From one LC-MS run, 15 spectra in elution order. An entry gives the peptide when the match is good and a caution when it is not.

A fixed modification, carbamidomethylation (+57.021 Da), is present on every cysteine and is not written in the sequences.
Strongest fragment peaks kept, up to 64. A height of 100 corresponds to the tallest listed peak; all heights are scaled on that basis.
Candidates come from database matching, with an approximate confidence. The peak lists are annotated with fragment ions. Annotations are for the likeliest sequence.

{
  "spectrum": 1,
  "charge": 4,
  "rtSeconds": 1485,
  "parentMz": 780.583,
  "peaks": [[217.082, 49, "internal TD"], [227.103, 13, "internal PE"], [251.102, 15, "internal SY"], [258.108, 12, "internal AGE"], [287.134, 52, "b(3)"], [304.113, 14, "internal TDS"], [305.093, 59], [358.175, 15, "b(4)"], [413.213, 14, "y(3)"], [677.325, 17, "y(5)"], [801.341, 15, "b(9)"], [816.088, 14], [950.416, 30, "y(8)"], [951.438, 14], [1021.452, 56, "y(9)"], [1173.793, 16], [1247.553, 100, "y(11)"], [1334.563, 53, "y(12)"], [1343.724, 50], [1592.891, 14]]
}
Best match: SAQAGEEGASNVTDSESYSPEAGSEYTHEK selected as M+2 75% or SAQAGEEGASN[Deamidated]VTDSESYSPEAGSEYTHEK selected as M+1 15%
The 1 Da shift has two readings: isotope or deamidation.
From protein: DUF6987 domain-containing protein (SMACR_01815, A0A8S9A5T4) | Organism: Sordaria macrospora

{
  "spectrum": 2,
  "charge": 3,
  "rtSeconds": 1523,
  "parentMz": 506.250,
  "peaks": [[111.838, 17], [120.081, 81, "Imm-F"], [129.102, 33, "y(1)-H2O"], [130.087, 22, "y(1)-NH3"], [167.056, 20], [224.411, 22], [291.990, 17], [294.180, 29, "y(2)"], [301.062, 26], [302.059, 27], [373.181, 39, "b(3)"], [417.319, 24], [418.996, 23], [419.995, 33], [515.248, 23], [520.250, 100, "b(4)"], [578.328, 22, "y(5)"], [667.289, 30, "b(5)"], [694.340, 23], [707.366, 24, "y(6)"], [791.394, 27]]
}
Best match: RTDFM[Oxidation]AAEGVQFK selected as M+1 99%
Elemental formula: C66H102N18O21S | Theoretical neutral mass: 1514.7188 Da | From protein: Glutamate synthase [NADH] (SMACR_02431, A0A8S8ZNE8) | Organism: Sordaria macrospora

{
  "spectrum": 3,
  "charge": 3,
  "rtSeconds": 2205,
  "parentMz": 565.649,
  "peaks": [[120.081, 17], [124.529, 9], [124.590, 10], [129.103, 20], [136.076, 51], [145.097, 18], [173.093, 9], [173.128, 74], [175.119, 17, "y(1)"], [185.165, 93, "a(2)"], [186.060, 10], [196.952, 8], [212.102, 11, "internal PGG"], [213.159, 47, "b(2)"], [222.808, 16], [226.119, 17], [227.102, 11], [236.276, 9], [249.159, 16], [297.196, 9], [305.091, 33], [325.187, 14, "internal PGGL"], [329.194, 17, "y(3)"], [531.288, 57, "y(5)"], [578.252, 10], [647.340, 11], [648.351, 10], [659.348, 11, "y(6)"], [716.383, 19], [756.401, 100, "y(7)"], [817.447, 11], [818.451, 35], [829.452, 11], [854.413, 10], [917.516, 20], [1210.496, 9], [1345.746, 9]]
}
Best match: IVPGGLNSSLPQTTPGR selected as M+1 90%
Elemental formula: C73H124N22O24 | Theoretical neutral mass: 1692.9159 Da | From protein: RanBD1 domain-containing protein (SMACR_06564, A0A8S8ZUH4) | Organism: Sordaria macrospora

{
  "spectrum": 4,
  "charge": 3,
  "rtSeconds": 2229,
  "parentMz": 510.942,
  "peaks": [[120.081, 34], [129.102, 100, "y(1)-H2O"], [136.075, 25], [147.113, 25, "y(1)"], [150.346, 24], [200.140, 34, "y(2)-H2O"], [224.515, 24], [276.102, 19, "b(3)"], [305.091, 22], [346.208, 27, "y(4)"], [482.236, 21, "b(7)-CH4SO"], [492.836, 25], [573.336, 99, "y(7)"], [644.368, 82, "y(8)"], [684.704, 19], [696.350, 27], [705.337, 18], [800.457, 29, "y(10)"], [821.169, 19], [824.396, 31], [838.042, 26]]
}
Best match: AGM[Oxidation]AGAALAGVAGGIGAAK selected as M+1 90%
Elemental formula: C64H112N20O21S | Theoretical neutral mass: 1528.8032 Da | From protein: Uncharacterized protein (SMACR_06091, A0A8S8ZSS7) | Organism: Sordaria macrospora

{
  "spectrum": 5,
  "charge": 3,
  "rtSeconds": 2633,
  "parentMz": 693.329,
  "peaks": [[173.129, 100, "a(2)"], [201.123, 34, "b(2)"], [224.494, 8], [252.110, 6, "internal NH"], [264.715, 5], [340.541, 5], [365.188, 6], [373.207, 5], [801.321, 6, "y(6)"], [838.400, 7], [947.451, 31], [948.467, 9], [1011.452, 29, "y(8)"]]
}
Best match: SLADDSINHLPISDYM[Oxidation]NR selected as M+1 60%

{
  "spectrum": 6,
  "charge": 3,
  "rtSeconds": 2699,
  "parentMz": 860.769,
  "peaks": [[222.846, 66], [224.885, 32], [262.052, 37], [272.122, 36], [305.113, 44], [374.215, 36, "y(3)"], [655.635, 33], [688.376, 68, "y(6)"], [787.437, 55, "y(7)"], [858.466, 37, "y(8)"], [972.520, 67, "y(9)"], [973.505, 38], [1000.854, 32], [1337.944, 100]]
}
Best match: ISETSGSSLSSLGSSQVNAVNSIQAR selected as M+1 50% or ISETSGSSLSSLGSSQVN[Deamidated]AVNSIQAR 10%
The 1 Da shift has two readings: isotope or deamidation.

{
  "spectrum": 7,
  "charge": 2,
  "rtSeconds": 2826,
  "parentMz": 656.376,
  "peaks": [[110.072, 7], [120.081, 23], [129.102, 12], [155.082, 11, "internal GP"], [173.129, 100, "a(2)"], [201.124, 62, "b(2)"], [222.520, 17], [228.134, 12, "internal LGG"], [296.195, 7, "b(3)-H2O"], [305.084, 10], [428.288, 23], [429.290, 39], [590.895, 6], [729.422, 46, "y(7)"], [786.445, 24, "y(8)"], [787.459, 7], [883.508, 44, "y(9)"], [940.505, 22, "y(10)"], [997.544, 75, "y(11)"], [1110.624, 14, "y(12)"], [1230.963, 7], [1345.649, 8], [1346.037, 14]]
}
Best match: SLLGGPGPGLSSLR selected as M+1 90%
Elemental formula: C57H99N17O18 | Theoretical neutral mass: 1309.7354 Da | From protein: RNA polymerase II subunit A C-terminal domain phosphatase (SMACR_08633, A0A8S8ZGJ3) | Organism: Sordaria macrospora

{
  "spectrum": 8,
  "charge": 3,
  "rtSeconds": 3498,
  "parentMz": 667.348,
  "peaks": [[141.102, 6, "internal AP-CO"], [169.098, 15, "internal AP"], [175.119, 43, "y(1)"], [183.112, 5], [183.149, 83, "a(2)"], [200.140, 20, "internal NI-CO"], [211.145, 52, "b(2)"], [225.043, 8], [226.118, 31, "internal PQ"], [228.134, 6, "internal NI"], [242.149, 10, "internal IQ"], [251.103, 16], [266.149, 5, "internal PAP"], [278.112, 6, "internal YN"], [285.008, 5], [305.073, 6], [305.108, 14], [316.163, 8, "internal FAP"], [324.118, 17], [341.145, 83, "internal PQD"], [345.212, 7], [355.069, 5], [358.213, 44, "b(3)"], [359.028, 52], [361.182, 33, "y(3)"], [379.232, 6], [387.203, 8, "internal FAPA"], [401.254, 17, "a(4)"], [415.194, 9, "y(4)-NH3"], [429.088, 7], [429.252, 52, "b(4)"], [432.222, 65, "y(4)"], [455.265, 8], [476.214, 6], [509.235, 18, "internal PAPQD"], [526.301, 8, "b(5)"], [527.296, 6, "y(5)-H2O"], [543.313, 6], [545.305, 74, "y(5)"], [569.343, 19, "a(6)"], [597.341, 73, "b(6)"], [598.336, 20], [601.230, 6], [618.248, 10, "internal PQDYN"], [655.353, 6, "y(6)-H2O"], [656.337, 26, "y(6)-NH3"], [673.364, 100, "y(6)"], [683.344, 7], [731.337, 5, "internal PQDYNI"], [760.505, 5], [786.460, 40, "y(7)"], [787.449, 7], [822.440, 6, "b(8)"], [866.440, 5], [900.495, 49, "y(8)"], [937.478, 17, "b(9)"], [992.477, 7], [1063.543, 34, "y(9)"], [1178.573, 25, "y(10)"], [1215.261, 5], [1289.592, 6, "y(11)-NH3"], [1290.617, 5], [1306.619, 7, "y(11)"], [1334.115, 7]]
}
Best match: PIFAPAPQDYNIQLAGER 99%
Elemental formula: C91H138N24O27 | Theoretical neutral mass: 1999.0163 Da | From protein: K Homology domain-containing protein (SMACR_06322, A0A8S9A2Y0) | Organism: Sordaria macrospora

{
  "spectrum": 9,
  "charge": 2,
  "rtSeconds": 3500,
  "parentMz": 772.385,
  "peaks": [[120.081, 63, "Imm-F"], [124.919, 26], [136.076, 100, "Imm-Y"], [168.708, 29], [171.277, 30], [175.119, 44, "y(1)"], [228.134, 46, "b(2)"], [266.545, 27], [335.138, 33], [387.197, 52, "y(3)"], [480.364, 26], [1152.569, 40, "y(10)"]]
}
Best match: LNYGFEYLGVPDR selected as M+1 85%
Elemental formula: C72H103N17O21 | Theoretical neutral mass: 1541.7514 Da | From protein: Dynein heavy chain, cytoplasmic (SMACR_00761, A0A8S9A2I0) | Organism: Sordaria macrospora

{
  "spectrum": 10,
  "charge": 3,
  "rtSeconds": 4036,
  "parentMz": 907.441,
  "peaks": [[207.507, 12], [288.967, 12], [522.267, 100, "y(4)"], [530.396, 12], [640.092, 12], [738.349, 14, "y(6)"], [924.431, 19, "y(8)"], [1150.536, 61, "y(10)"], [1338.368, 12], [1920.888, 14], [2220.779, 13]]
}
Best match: SIAGELVFQTGM[Oxidation]VGYPESVTDPSYR selected as M+1 60%

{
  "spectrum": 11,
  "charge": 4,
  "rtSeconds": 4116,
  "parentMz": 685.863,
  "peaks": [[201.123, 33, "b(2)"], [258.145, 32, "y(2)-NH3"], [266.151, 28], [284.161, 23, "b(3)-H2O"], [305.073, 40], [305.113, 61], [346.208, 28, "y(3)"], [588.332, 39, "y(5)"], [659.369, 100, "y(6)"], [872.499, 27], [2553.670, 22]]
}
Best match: LSTVVGDLAKPNLGIDDADWAELAQK selected as M+1 55%

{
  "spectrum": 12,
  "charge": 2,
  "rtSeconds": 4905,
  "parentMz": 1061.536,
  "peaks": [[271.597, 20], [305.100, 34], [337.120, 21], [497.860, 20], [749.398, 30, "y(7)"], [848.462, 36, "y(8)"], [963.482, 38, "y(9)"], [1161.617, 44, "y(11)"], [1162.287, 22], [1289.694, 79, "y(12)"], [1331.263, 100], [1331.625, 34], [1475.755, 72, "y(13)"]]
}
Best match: TTTNDLWQVVDVFGIEGAR selected as M+1 85% or TTTN[Deamidated]DLWQVVDVFGIEGAR 5%
The 1 Da shift has two readings: isotope or deamidation.
Elemental formula: C94H145N25O31 | Theoretical neutral mass: 2120.0538 Da | From protein: DNA-directed RNA polymerase subunit (SMACR_05005, A0A8S9A4X7) | Organism: Sordaria macrospora

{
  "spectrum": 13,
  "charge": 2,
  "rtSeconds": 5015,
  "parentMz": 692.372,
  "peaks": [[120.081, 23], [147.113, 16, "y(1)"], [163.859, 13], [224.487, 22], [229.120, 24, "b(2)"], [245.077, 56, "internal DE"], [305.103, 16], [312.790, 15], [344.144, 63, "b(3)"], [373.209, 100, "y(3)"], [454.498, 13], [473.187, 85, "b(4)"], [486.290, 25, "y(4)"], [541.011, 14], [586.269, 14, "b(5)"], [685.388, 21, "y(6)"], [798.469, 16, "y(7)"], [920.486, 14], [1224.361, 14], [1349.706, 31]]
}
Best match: [Formyl]-SLDELLAQLPEK 90%
Elemental formula: C61H102N14O22 | Theoretical neutral mass: 1382.7293 Da | From protein: Alpha-aminoadipate reductase (SMACR_01210, A0A8S8ZNX2) | Organism: Sordaria macrospora

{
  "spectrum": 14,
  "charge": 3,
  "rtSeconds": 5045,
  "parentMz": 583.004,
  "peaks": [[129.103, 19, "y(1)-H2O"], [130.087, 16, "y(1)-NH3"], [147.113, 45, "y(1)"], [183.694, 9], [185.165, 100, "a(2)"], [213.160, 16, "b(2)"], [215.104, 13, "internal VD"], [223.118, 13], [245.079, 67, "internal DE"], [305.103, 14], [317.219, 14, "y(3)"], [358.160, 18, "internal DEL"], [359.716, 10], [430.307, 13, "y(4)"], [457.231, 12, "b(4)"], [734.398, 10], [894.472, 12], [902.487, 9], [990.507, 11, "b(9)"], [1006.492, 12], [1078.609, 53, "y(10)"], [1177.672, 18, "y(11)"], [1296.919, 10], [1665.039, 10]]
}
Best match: LVDELVALDIDVLGIK with a sodium ion in place of a proton (+21.982 Da) (unlocalised) 90%
From protein: Pyruvate carboxylase (SMACR_05967, A0A8S8ZUM7) | Organism: Sordaria macrospora

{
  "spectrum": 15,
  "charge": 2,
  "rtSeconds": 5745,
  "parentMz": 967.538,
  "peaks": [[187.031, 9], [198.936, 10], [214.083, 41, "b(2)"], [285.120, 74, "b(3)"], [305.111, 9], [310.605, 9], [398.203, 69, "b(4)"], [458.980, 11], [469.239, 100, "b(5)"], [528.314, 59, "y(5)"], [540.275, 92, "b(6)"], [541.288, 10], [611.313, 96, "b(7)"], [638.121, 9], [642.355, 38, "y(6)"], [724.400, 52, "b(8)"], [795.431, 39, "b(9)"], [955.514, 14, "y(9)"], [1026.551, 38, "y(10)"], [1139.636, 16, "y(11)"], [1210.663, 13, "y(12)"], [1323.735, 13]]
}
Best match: [Formyl]-NAAIAAALAIAEAINPNAVK 90%
Elemental formula: C85H144N24O27 | Theoretical neutral mass: 1933.0633 Da | From protein: Elongation factor 3 (SMACR_03040, A0A8S8ZNZ7) | Organism: Sordaria macrospora

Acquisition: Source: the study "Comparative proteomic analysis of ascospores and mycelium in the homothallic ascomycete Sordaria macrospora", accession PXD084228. Organism: Sordaria macrospora. Experimental condition: genotype: wild type; medium: SWG medium. Digestion: trypsin. Spectra from Q Exactive HF, fragmentation method HCD.